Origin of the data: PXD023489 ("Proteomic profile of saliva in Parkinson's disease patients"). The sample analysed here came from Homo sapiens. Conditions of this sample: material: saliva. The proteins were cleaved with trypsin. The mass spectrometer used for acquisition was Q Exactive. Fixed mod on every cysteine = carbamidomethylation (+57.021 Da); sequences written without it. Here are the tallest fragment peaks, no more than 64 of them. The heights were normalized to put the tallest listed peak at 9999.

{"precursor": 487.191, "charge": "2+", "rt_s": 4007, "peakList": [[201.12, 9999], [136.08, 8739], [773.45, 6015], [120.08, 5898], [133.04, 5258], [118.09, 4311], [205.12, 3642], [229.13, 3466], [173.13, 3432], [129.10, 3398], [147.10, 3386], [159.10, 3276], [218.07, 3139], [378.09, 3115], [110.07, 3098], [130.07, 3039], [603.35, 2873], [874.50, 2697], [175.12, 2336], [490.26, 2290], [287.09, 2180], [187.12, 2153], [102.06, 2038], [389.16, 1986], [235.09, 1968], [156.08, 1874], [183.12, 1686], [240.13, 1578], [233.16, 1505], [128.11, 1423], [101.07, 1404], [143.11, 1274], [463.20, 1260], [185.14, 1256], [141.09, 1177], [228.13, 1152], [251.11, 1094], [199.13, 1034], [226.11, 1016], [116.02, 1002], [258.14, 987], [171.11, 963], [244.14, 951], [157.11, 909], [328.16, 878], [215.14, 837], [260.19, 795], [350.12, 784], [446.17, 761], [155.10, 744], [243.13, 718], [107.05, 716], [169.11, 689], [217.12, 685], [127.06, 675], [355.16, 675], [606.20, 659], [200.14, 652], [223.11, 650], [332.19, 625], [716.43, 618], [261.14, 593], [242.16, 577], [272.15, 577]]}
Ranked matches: {"DLCGCYSV": 0.70}
Neutral mass: 972.367 Da
Fragment matches:
201.12 a2
136.08 immonium Y
133.04 immonium C(cam)
118.09 y1
205.12 y2
378.09 internal CGC
389.16 b3
446.17 b4
606.20 b5